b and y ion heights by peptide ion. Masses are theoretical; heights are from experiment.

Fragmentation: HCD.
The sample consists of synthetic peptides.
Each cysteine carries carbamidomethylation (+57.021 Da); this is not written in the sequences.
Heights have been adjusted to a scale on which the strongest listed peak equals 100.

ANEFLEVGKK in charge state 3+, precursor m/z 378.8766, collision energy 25
147.113 22 y1
166.618 1 y3²⁺
186.087 49 b2
216.152 19 y4²⁺
275.208 8 y2
280.674 7 y5²⁺
315.130 18 b3
332.229 71 y3
337.216 64 y6²⁺
410.750 56 y7²⁺
431.298 100 y4
462.198 10 b4
475.271 44 y8²⁺
494.759 1 b9²⁺
532.293 65 y9²⁺
560.340 96 y5
575.282 5 b5
673.424 61 y6
704.325 2 b6
820.493 33 y7
949.535 2 y8

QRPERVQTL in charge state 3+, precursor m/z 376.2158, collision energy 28
132.102 65 y1
233.150 14 y2
285.167 6 b2
334.185 19 b5²⁺
361.208 9 y3
383.720 27 b6²⁺
447.749 100 b7²⁺
498.273 60 b8²⁺
511.262 3 b4
842.473 6 y7

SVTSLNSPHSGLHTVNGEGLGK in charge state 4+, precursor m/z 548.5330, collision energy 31
147.113 19 y1
159.113 100 y3²⁺
187.108 31 b2
204.134 6 y2
288.155 3 b3
501.595 4 y15³⁺
560.304 4 y6
568.620 6 y17³⁺
606.315 17 y18³⁺
634.833 7 y13²⁺
635.326 22 y19³⁺
663.333 19 b20³⁺
669.008 36 y20³⁺
674.347 10 y7
703.363 9 y14²⁺
751.889 22 y15²⁺
773.415 8 y8
795.405 16 y16²⁺
852.427 22 y17²⁺
908.969 10 y18²⁺
994.495 4 b20²⁺

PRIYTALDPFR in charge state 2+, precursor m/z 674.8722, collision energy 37
175.119 23 y1
254.161 8 b2
322.187 1 y2
367.245 1 b3
419.240 100 y3
465.756 1 b8²⁺
514.282 1 b9²⁺
530.309 1 b4
534.267 1 y4
626.346 1 y10²⁺
631.356 1 b5
647.351 1 y5
702.393 4 b6
718.388 2 y6
815.477 4 b7
819.436 3 y7
930.504 68 b8
982.499 5 y8
1095.583 7 y9
1174.625 1 b10

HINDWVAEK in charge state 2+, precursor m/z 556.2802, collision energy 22
147.113 18 y1
251.150 65 b2
276.155 10 y2
347.193 21 y3
365.193 2 b3
383.188 4 b6²⁺
418.706 2 b7²⁺
446.261 5 y4
480.220 24 b4
483.227 2 b8²⁺
632.340 22 y5
666.299 6 b5
747.367 6 y6
765.368 17 b6
836.405 15 b7
861.410 100 y7
965.448 25 b8
974.494 36 y8

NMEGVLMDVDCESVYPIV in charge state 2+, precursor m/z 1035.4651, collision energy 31
231.170 15 y2
246.091 11 b2
328.223 100 y3
375.133 8 b3
432.155 11 b4
491.286 32 y4
531.223 16 b5
644.307 10 b6
775.348 6 b7
890.375 8 b8
989.443 7 b9
1104.470 7 b10
1480.575 6 b13

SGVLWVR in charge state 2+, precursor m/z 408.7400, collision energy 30
145.061 9 b2
175.119 15 y1
244.129 23 b3
274.187 13 y2
287.179 4 y4²⁺
357.213 1 b4
460.267 64 y3
543.293 1 b5
573.351 100 y4
672.419 14 y5
729.441 12 y6

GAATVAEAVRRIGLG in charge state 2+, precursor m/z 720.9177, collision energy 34
129.066 35 b2
189.123 19 y2
200.103 61 b3
301.151 100 b4
400.219 25 b5
421.272 90 y8²⁺
471.256 10 b6
515.330 37 y5
521.312 20 y10²⁺
541.807 55 b11²⁺
570.846 34 y11²⁺
621.370 36 y12²⁺
626.860 19 b13²⁺
656.888 26 y13²⁺
683.402 34 b14²⁺
692.407 67 y14²⁺
841.537 19 y8
926.505 19 b10
970.579 13 y9
1041.616 31 y10
1140.685 17 y11

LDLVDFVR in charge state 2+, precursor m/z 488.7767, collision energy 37
175.119 100 y1
229.118 80 b2
421.256 72 y3
536.283 71 y4
635.351 59 y5
748.435 77 y6
863.462 84 y7

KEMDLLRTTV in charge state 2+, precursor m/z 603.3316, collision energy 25
118.086 15 y1
219.134 13 y2
258.145 14 b2
389.185 12 b3
443.744 5 b7²⁺
476.283 24 y4
494.268 5 b8²⁺
504.212 39 b4
544.792 66 b9²⁺
589.367 34 y5
617.296 16 b5
702.451 47 y6
730.380 9 b6
817.478 34 y7
886.482 6 b7
948.518 100 y8
987.529 4 b8
1077.561 99 y9

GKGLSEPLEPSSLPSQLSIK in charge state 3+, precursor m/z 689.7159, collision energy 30
147.113 4 y1
186.124 3 b2
260.197 2 y2
335.182 6 b7²⁺
347.229 5 y3
356.229 2 b4
386.732 34 y7²⁺
391.724 1 b8²⁺
443.261 4 b5
443.274 4 y8²⁺
456.245 4 b9²⁺
460.313 3 y4
504.772 2 b10²⁺
548.288 1 b11²⁺
572.304 16 b6
578.832 31 y11²⁺
588.372 2 y5
591.804 2 b12²⁺
643.354 1 y12²⁺
648.346 2 b13²⁺
669.357 4 b7
675.404 7 y6
748.422 1 y14²⁺
772.456 100 y7
782.441 14 b8
885.540 6 y8
911.483 35 b9
941.512 1 y18²⁺
972.572 10 y9
1059.604 7 y10
1095.568 1 b11
1156.657 16 y11
1182.600 5 b12
1285.700 1 y12
1295.684 4 b13

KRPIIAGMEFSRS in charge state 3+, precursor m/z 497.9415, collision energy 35
106.050 17 y1
248.174 6 b4²⁺
248.629 2 y4²⁺
262.151 12 y2
285.203 11 b2
304.716 9 b5²⁺
340.234 4 b6²⁺
349.183 34 y3
368.745 6 b7²⁺
378.671 4 y6²⁺
434.265 2 b8²⁺
495.340 40 b4
496.251 98 y4
498.787 2 b9²⁺
608.424 22 b5
625.294 100 y5
679.461 17 b6
682.361 3 y12²⁺
736.483 51 b7
756.334 25 y6
813.356 68 y7
867.523 8 b8
884.393 44 y8
996.566 3 b9

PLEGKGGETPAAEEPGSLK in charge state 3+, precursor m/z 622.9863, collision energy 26
147.113 3 y1
211.144 17 b2
251.155 1 y5²⁺
260.197 2 y2
315.676 1 y6²⁺
340.187 7 b3
347.229 1 y3
380.198 1 y7²⁺
384.698 1 b8²⁺
397.208 1 b4
404.250 1 y4
415.716 2 y8²⁺
435.222 20 b9²⁺
483.748 11 b10²⁺
499.761 100 y10²⁺
501.303 32 y5
519.267 27 b11²⁺
525.303 4 b5
550.285 7 y11²⁺
554.785 16 b12²⁺
582.325 1 b6
619.307 11 b13²⁺
630.346 13 y6
639.346 1 b7
683.828 9 b14²⁺
732.354 1 b15²⁺
735.875 1 y15²⁺
759.388 26 y7
760.865 1 b16²⁺
764.386 10 y16²⁺
768.389 6 b8
804.381 1 b17²⁺
828.907 42 y17²⁺
830.425 37 y8
860.923 1 b18²⁺
869.436 40 b9
885.449 22 y18²⁺
901.463 21 y9
998.515 29 y10
1037.526 3 b11
1099.563 2 y11
1108.563 2 b12
1237.606 1 b13
1285.627 1 y13
1342.649 2 y14
1366.649 1 b14